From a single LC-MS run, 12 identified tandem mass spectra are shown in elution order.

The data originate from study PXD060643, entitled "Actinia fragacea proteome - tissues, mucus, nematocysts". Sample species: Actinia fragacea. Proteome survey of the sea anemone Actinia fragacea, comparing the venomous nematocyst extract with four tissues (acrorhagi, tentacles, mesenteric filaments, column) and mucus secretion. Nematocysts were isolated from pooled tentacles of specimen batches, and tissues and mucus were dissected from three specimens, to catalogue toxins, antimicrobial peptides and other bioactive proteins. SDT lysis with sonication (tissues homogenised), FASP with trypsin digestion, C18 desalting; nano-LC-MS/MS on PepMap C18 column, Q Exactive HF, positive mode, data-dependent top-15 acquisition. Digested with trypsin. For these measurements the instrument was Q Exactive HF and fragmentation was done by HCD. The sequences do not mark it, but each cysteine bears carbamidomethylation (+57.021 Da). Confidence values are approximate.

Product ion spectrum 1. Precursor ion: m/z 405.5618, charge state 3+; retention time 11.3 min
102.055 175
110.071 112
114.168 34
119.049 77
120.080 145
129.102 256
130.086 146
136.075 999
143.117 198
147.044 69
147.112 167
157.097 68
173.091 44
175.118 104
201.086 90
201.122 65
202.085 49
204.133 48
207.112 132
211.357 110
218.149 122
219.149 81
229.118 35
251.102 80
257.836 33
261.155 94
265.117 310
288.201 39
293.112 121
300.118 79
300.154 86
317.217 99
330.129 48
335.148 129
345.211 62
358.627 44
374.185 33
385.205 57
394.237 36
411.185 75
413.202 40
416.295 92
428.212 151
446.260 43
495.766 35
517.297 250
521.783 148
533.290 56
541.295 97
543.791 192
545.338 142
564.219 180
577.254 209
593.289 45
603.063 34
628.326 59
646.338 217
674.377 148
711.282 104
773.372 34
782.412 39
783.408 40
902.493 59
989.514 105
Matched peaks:
* 129.102 = y1-18
* 543.791 = y9(2+)
* 102.055 = E immonium
* 147.112 = y1
* 428.212 = b4
* 674.377 = y5
* 130.086 = y1-17
* 545.338 = y4
* 989.514 = y8
* 541.295 = b5
* 416.295 = y3
* 300.118 = int. PSD
* 411.185 = b4-17
* 157.097 = b3(2+)
* 902.493 = y7
* 413.202 = int. PSDI
* 394.237 = y6(2+)
Sequence: KPSDIEEIRK
Confidence: very high, 99%
Bonds covered: 8 of 9
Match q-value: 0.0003
Source protein: Pyruvate kinase (LOC116300021, A0A6P8I9C5)
Residues: 245-254
Residues the ladder does not order: I8-R9

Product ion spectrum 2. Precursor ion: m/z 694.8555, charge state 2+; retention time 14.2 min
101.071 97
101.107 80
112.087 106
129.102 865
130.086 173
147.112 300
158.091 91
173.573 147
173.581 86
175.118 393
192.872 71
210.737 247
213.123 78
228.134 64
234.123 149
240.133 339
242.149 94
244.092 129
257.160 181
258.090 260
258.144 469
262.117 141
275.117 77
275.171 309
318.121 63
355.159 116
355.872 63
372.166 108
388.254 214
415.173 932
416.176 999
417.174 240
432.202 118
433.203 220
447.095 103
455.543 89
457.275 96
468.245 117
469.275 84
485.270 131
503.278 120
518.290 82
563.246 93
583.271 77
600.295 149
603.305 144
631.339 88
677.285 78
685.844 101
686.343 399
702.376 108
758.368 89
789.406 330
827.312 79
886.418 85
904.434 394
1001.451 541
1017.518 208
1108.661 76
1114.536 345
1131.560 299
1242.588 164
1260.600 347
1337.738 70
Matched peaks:
* 129.102 = y1-18
* 1001.451 = b9
* 258.144 = b2
* 686.343 = parent-17(2+)
* 904.434 = y8
* 1260.600 = y11
* 1114.536 = b10
* 240.133 = b2-18
* 789.406 = y7
* 275.171 = y2
* 147.112 = y1
* 1131.560 = y10
* 388.254 = y3
* 1017.518 = y9
* 257.160 = y2-18
* 130.086 = y1-17
* 1242.588 = b11
* 600.295 = b5
* 485.270 = b4
* 244.092 = int. EN
* 503.278 = y4
* 468.245 = b4-17
* 355.159 = b3-17
* 702.376 = y6
* 685.844 = parent-18(2+)
* 101.071 = Q immonium
* 457.275 = a4
* 242.149 = int. IQ
* 758.368 = b7
* 631.339 = y5
* 886.418 = b8
* 101.107 = a1
* 583.271 = b5-17
* 228.134 = int. NL
Sequence: KENLDSAQDIQK
Confidence: very high, 99%
Bonds covered: 11 of 11
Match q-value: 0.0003
Source protein: Spectrin alpha chain, non-erythrocytic 1-like (LOC116308157, A0A6P8J9G7)
Residues: 1173-1184
Residues the ladder does not order: none

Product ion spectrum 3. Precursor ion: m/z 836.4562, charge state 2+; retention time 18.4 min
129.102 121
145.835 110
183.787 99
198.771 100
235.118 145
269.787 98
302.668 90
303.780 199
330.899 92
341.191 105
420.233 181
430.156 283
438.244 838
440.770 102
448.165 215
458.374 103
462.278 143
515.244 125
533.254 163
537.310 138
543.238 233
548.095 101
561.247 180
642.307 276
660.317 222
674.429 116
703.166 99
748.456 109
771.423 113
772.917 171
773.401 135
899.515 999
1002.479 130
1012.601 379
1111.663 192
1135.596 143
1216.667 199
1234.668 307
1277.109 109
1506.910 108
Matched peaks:
* 899.515 = y8
* 438.244 = y4
* 1012.601 = y9
* 1234.668 = b12
* 430.156 = b5-18
* 642.307 = b7-18
* 543.238 = b6-18
* 660.317 = b7
* 448.165 = b5
* 1216.667 = b12-18
* 1111.663 = y10
* 420.233 = y4-18
* 561.247 = b6
* 533.254 = a6
* 235.118 = int. PH
* 462.278 = int. PHKV
* 1135.596 = b11
* 537.310 = y5
* 773.401 = b8
* 129.102 = y1-18
* 341.191 = y3
Sequence: SGTSDIVLPHKVPHGK
Confidence: high, 90%
Bonds covered: 7 of 15
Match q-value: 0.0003
Source protein: DELTA-actitoxin-Ate1a (P61915)
Residues: 89-104
Residues the ladder does not order: S1-D5, P9-K11, H14-K16

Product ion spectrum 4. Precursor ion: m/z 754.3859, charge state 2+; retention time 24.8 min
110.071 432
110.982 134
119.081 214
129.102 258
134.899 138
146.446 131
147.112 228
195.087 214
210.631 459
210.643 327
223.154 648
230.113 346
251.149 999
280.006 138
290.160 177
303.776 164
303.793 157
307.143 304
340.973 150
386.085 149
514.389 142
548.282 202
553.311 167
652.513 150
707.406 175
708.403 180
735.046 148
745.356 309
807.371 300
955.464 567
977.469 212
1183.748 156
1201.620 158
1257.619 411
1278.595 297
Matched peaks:
* 251.149 = b2
* 223.154 = a2
* 955.464 = y8
* 110.071 = H immonium
* 1257.619 = y11
* 307.143 = y2
* 129.102 = y1-18
* 147.112 = y1
* 548.282 = y5
* 553.311 = b5
* 1201.620 = b11
Sequence: HLSSKPFYAGLCK
Confidence: high, 90%
Bonds covered: 5 of 12
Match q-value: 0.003
Source protein: Nucleoside diphosphate kinase (LOC116296968, A0A6P8I8H1)
Residues: 55-67
Residues the ladder does not order: H1-L2, S3-K5, P6-Y8, A9-L11

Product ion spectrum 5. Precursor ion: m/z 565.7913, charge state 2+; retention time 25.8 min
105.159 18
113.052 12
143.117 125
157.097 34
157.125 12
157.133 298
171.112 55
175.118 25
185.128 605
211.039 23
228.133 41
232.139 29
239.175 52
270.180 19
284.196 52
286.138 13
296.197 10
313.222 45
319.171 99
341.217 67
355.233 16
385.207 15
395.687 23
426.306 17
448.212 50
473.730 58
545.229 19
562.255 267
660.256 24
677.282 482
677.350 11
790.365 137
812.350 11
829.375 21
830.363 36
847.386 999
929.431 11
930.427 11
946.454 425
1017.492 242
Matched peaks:
* 847.386 = y8
* 185.128 = b2
* 677.282 = y6
* 946.454 = y9
* 157.133 = a2
* 562.255 = y5
* 1017.492 = y10
* 790.365 = y7
* 143.117 = int. AV-28
* 319.171 = y3
* 341.217 = b4
* 473.730 = y9(2+)
* 171.112 = int. AV
* 284.196 = b3
* 448.212 = y4
* 313.222 = a4
* 228.133 = int. AVG
* 830.363 = y8-17
* 157.097 = int. VG
* 232.139 = y2
* 175.118 = y1
* 660.256 = y6-17
* 395.687 = y7(2+)
* 829.375 = y8-18
* 270.180 = int. VGI
* 545.229 = y5-17
* 385.207 = int. VGID
* 286.138 = int. GID
* 930.427 = y9-17 M+1
* 929.431 = y9-17
Sequence: IAVGIDNESGR
Confidence: very high, 99%
Bonds covered: 10 of 10
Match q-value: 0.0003
Source protein: DELTA-actitoxin-Afr1e (A0A515MEM9)
Residues: 33-43
Residues the ladder does not order: none

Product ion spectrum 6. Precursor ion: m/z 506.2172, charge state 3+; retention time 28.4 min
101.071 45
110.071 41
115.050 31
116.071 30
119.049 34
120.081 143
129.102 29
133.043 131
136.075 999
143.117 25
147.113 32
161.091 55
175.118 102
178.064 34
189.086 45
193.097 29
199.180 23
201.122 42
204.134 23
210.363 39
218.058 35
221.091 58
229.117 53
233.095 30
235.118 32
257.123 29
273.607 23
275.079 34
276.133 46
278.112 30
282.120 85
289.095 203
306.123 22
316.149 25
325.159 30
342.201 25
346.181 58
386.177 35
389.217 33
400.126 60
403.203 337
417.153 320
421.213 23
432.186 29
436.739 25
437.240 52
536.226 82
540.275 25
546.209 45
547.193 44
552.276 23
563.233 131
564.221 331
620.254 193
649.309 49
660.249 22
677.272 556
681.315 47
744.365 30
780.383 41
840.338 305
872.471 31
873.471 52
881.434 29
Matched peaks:
* 136.075 = Y immonium
* 677.272 = y7
* 403.203 = y4
* 564.221 = b4
* 417.153 = b3
* 840.338 = y8
* 289.095 = b2
* 620.254 = y6
* 120.081 = F immonium
* 563.233 = y5
* 133.043 = a1
* 175.118 = y1
* 282.120 = y5(2+)
* 536.226 = a4
* 400.126 = b3-17
* 346.181 = y3
* 221.091 = int. YG
* 276.133 = int. QF
* 101.071 = Q immonium
* 546.209 = b4-18
* 547.193 = b4-17
* 218.058 = int. GC
* 386.177 = y4-17
* 275.079 = int. GGC
* 389.217 = int. QFI
* 115.050 = int. GG
* 278.112 = int. YGG
* 257.123 = int. QQ
* 193.097 = int. YG-28
* 552.276 = int. QFIY
* 273.607 = y5-17(2+)
* 660.249 = y7-17
Sequence: CQQFIYGGCGGNR
Confidence: very high, 99%
Bonds covered: 10 of 12
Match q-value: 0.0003
Source protein: Actinia tenebrosa protease inhibitors (A0A6P8HC43)
Residues: 256-268
Residues the ladder does not order: C1-Q2, G11-N12

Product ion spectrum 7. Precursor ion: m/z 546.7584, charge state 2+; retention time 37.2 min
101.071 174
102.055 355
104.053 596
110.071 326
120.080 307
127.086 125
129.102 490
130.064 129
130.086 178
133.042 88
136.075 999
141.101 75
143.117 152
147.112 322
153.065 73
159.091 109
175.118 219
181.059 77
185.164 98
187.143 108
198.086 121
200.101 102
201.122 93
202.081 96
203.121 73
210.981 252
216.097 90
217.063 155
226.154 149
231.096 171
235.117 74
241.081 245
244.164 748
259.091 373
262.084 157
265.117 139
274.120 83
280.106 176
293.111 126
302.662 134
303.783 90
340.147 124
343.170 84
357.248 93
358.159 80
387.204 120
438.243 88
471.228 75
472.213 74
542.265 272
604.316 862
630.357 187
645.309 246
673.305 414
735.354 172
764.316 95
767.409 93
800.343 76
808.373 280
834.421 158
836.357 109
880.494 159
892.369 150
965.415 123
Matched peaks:
* 604.316 = y5
* 104.053 = M immonium
* 259.091 = b2
* 102.055 = a1
* 120.080 = F immonium
* 241.081 = b2-18
* 175.118 = y1
* 735.354 = y6
* 231.096 = a2
* 834.421 = y7
* 302.662 = y5(2+)
* 340.147 = b3-18
* 358.159 = b3
Sequence: EEVMPNFAR
Confidence: high, 90%
Bonds covered: 4 of 8
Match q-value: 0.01
Source protein: Catenin alpha-2-like (LOC116299831, A0A6P8IB19)
Residues: 588-596
Residues the ladder does not order: P5-A8

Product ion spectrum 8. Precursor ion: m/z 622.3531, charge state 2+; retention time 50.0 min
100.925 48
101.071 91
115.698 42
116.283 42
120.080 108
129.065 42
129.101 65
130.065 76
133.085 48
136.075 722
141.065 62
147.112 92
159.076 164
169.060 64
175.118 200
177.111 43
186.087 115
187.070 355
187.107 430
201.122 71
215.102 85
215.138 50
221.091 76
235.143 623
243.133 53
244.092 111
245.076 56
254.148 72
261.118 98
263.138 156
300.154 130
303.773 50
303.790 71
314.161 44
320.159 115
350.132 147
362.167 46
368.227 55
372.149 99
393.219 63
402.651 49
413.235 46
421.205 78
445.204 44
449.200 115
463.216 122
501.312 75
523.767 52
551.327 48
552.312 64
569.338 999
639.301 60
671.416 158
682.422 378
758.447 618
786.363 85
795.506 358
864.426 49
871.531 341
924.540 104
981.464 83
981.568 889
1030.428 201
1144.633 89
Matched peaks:
* 569.338 = y5
* 981.568 = y9
* 136.075 = Y immonium
* 235.143 = a2
* 682.422 = y6
* 795.506 = y7
* 187.070 = int. GE
* 175.118 = y1
* 159.076 = int. GE-28
* 263.138 = b2
* 350.132 = int. YGE
* 300.154 = int. GEI
* 463.216 = int. YGEI
* 449.200 = b4
* 320.159 = b3
* 924.540 = y8
* 1144.633 = y10
* 421.205 = a4
* 221.091 = int. YG
* 552.312 = y5-17
* 169.060 = int. GE-18
* 368.227 = y3-17
* 243.133 = int. EI
* 215.138 = int. EI-28
* 551.327 = y5-18
* 413.235 = int. GEII
Sequence: VYGEIIPSPIR
Confidence: very high, 99%
Bonds covered: 7 of 10
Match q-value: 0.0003
Source protein: Succinate-semialdehyde dehydrogenase (LOC116301406, A0A6P8IHX6)
Residues: 134-144
Residues the ladder does not order: P7-I10

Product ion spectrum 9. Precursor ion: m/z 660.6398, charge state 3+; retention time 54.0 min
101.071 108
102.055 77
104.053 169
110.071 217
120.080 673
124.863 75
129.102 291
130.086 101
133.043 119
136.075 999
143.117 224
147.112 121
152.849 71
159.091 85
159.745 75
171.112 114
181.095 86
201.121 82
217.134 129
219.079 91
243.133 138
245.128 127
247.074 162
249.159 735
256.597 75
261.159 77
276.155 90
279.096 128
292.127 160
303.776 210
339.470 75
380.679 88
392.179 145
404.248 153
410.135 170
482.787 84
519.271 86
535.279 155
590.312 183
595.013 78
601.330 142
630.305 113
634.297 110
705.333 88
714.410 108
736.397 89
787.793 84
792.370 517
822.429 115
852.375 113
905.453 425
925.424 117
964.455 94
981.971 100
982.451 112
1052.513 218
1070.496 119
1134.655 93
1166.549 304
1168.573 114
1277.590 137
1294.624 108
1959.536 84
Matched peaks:
* 136.075 = Y immonium
* 249.159 = a2
* 120.080 = F immonium
* 792.370 = y7
* 905.453 = y8
* 1166.549 = y10
* 129.102 = y1-18
* 1052.513 = y9
* 590.312 = y5
* 410.135 = int. YDM
* 104.053 = M immonium
* 247.074 = int. DM
* 292.127 = int. YQ
* 404.248 = y3
* 392.179 = b3
* 1277.590 = y11-17
* 279.096 = int. YD
* 147.112 = y1
* 852.375 = y14(2+)
* 1294.624 = y11
* 101.071 = Q immonium
* 130.086 = y1-17
* 219.079 = int. DM-28
* 276.155 = y2
* 705.333 = y6
* 519.271 = y4
* 201.121 = int. IS
* 261.159 = int. FI
* 102.055 = E immonium
Sequence: IYDMYQNFISDADKEK
Confidence: very high, 99%
Bonds covered: 13 of 15
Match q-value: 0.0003
Source protein: Heat shock 70 kDa protein 4-like isoform X1 (LOC116299018, A0A6P8I4K5)
Residues: 634-649
Residues the ladder does not order: I1-Y2, M4-Y5

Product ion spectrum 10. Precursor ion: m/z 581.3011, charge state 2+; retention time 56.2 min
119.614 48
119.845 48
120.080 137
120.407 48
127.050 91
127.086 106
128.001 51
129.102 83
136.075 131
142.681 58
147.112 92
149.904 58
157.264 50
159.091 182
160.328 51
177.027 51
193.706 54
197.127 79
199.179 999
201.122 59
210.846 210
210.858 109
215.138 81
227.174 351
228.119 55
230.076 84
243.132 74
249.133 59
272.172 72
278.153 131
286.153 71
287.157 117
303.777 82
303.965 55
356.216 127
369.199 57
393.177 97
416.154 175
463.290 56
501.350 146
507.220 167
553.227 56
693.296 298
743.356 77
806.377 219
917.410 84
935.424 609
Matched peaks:
* 199.179 = a2
* 935.424 = y7
* 227.174 = b2
* 693.296 = y5
* 806.377 = y6
* 159.091 = W immonium
* 416.154 = int. WND
* 507.220 = y4
* 278.153 = y2
* 356.216 = b3
* 393.177 = y3
* 147.112 = y1
* 230.076 = int. ND
* 917.410 = y7-18
* 129.102 = y1-18
* 215.138 = int. IE-28
* 243.132 = int. IE
Sequence: LIEIWNDMK
Confidence: very high, 99%
Bonds covered: 7 of 8
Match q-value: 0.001
Source protein: Uncharacterized protein LOC116302789 (LOC116302789, A0A6P8INS1)
Residues: 161-169
Residues the ladder does not order: none

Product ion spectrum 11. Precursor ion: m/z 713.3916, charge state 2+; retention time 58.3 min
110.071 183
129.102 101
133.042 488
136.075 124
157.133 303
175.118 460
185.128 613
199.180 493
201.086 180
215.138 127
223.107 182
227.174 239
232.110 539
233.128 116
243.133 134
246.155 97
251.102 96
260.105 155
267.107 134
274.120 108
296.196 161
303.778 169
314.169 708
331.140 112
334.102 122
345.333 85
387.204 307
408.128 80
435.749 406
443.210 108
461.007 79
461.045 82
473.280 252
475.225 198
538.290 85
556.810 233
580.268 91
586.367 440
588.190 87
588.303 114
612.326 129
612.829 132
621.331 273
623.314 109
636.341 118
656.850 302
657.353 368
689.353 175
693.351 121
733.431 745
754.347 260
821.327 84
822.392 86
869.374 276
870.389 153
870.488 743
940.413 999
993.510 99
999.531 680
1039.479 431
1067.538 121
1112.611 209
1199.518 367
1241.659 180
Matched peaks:
* 733.431 = y6
* 870.488 = y7
* 314.169 = b3
* 999.531 = y8
* 185.128 = b2
* 175.118 = y1
* 586.367 = y5
* 435.749 = y7(2+)
* 657.353 = y11(2+) M+1
* 157.133 = a2
* 656.850 = y11(2+)
* 621.331 = y10(2+)
* 473.280 = y4
* 556.810 = y9(2+)
* 1112.611 = y9
* 110.071 = H immonium
* 1241.659 = y10
* 201.086 = int. AE
* 267.107 = int. EH
* 243.133 = int. EL
* 612.829 = y10-18(2+) M+1
* 612.326 = y10-18(2+)
* 215.138 = int. EL-28
* 1067.538 = b9
* 693.351 = b6
* 443.210 = int. AELE
* 246.155 = y2
Sequence: IAELEHFLNLAR
Confidence: very high, 99%
Bonds covered: 11 of 11
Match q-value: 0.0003
Source protein: Major antigen-like (LOC116302485, A0A6P8ILG1)
Residues: 1917-1928
Residues the ladder does not order: none

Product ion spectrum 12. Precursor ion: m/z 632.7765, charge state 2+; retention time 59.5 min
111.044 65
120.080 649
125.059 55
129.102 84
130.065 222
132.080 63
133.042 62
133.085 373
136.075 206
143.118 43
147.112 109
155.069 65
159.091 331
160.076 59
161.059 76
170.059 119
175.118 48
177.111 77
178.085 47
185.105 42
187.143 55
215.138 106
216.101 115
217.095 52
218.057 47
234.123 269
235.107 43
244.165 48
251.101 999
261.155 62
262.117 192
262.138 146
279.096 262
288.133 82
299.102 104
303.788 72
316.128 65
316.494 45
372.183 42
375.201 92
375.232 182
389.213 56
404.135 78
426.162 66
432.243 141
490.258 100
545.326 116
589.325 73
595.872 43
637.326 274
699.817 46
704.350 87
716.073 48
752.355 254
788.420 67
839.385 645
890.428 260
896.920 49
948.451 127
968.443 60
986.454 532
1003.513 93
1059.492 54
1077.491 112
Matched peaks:
* 251.101 = a2
* 120.080 = F immonium
* 839.385 = y7
* 986.454 = y8
* 637.326 = y5
* 279.096 = b2
* 752.355 = y6
* 136.075 = Y immonium
* 375.232 = y3
* 490.258 = y4
* 426.162 = b3
* 968.443 = y8-18
* 217.095 = int. FS-18
* 175.118 = y1
* 235.107 = int. FS
Sequence: DYFSDFDVTR
Confidence: very high, 99%
Bonds covered: 7 of 9
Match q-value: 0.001
Source protein: Uncharacterized protein LOC116307851 (LOC116307851, A0A6P8J899)
Residues: 139-148
Residues the ladder does not order: D1-Y2, V8-T9